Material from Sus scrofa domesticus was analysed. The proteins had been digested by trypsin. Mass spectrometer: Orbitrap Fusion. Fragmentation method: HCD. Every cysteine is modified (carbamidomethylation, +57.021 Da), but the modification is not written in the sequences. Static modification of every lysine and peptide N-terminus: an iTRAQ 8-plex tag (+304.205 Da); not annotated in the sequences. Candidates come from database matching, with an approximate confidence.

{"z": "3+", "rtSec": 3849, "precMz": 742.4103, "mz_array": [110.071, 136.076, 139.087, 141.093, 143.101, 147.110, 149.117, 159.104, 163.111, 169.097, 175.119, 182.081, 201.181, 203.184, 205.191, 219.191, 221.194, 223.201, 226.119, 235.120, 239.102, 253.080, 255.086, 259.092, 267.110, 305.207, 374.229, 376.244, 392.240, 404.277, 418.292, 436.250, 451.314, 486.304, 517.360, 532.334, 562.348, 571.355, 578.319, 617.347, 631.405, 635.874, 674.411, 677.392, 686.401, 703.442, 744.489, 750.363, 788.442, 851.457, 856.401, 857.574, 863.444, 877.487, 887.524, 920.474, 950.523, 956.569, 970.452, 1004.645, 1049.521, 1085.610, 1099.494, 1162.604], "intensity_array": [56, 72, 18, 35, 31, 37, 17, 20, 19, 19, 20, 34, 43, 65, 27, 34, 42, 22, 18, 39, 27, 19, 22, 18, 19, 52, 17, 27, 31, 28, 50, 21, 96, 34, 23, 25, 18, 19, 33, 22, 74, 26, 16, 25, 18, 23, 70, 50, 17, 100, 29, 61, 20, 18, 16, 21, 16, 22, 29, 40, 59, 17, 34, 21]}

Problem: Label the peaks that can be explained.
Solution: 175.12 y1 +R, 486.30 y4 +PTI, 617.35 y5 +M, 851.46 y7 +PH, 950.52 y8 +V, 436.25 b1 +M, 578.32 b3 +AA, 750.36 b5 +GD, 863.44 b6 +I, 920.47 b7 +G, 1049.52 b8 +E, 1162.60 b9 +L, 110.07 imm. H

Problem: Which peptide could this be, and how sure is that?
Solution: MAAGDIGELLVPHMPTIR
Confidence in the match: 99%

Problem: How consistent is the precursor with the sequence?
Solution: We calculate m/z 742.4078, so the error is +3.4 ppm.

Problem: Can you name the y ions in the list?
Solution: y1, y4, y5, y7 and y8.

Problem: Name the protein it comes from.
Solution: Ubiquitin carboxyl-terminal hydrolase (USP13, A0A4X1UZS9), residues 19 to 36.